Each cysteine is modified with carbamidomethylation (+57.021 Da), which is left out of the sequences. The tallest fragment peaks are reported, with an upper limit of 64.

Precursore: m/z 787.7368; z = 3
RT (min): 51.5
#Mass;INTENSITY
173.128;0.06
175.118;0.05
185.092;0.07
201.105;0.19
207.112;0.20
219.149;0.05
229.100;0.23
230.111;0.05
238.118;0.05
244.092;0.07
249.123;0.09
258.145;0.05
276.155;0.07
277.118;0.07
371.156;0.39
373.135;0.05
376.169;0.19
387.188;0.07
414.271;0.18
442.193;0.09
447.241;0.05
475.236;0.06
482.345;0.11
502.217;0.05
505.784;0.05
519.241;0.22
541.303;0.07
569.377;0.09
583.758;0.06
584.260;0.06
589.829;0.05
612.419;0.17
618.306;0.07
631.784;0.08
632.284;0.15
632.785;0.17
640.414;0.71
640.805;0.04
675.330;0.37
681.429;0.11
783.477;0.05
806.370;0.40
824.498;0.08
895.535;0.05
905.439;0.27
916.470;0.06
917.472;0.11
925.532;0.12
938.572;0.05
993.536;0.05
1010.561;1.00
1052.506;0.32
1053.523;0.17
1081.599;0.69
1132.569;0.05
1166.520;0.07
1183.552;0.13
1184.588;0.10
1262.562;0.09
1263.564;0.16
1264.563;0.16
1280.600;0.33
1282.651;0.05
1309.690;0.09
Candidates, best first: unassigned

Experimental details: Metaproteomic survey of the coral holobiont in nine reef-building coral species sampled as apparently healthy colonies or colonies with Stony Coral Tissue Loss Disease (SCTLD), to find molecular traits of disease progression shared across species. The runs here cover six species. The sample: organism: Dichocoenia stokesii; material: coral nubbin (tissue with skeleton). Digestion: trypsin. The mass spectrometer used for acquisition was Orbitrap Fusion Lumos.